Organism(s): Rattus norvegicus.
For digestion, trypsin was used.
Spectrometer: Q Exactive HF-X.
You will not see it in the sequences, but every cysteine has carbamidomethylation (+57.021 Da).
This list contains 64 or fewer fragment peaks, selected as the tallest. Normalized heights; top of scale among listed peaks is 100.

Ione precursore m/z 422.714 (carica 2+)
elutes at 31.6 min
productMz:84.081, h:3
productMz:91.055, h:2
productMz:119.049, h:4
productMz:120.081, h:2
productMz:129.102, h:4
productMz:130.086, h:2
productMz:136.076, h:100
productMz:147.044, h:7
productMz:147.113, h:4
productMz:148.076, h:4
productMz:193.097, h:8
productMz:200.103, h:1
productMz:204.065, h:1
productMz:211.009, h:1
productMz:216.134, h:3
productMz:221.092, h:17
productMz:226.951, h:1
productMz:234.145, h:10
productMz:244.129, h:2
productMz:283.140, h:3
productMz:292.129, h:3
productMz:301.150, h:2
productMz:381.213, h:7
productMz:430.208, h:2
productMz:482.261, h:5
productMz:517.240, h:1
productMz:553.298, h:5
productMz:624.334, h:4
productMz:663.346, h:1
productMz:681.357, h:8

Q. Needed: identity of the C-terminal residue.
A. It is lysine (K).

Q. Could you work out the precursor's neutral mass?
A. 843.413 Da, obtained as 2 × (m/z − 1.00728).

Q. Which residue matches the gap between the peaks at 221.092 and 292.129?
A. Gap 71.037: alanine (A), residue mass 71.037.

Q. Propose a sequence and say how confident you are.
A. YGAATFSK
Reliability: 99%

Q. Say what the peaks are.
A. 84.081 imm. K-NH3, 120.081 imm. F, 129.102 y1-H2O, 130.086 y1-NH3, 136.076 imm. Y, 147.113 y1, 193.097 a2, 200.103 internal-GAA, 216.134 y2-H2O, 221.092 b2, 234.145 y2, 244.129 internal-AAT, 292.129 b3, 301.150 internal-GAAT, 381.213 y3, 482.261 y4, 553.298 y5, 624.334 y6, 663.346 y7-H2O, 681.357 y7

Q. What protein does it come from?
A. Alpha-1-inhibitor 3 (A1i3, P14046), residues 1267 to 1274; number of other genes with the same peptide: 4.

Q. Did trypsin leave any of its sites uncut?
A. No missed cleavages.